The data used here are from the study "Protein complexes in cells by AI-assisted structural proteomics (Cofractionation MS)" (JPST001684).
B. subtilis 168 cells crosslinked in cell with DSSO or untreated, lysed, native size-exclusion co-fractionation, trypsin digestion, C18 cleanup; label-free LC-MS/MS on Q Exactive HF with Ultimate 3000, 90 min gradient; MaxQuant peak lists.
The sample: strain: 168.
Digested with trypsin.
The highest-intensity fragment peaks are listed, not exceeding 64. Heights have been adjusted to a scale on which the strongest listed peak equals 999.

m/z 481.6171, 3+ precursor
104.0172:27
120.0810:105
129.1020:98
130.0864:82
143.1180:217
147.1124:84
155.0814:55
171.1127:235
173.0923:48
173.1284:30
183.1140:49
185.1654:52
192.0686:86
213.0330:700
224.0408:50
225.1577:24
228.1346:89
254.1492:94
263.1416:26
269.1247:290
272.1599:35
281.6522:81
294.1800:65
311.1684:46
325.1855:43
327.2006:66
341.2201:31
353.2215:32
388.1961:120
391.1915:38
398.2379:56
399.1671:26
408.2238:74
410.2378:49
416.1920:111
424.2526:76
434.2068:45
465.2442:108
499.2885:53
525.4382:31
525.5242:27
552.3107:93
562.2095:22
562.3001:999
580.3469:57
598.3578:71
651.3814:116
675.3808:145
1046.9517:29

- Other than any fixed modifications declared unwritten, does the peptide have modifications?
  No modifications to list.

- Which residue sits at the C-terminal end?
  Lysine (K).

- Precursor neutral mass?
  A neutral mass of 1441.829 Da follows from (m/z − 1.00728) × 3.

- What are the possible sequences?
  VAVATVGAVLPGNFK
Estimated probability: 99%

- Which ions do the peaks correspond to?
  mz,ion
147.1124,y1+
294.1800,y2+
408.2238,y3+
465.2442,y4+
562.3001,y5+
281.6522,y5++
675.3808,y6+
171.1127,b2+
341.2201,b4+
598.3578,b7+
129.1020,y1-H2O+
130.0864,y1-NH3+
424.2526,b5-H2O+
580.3469,b7-H2O+
651.3814,b8-H2O+
143.1180,a2+
155.0814,int PG
173.0923,int AT
228.1346,int VGA
254.1492,int VAT-H2O
269.1247,int PGN
272.1599,int VAT
327.2006,int VGAV
416.1920,int PGNF
120.0810,imm. F

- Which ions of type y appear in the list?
  y1, y2, y3, y4, y5 and y6.

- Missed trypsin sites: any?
  None were missed.

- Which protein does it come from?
  Phenylalanine--tRNA ligase beta subunit (pheT, P17922), residues 91 to 105.

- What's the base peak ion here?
  The signal at m/z 562.3001 is annotated y5+: the last 5 residues (PGNFK), charge 1+.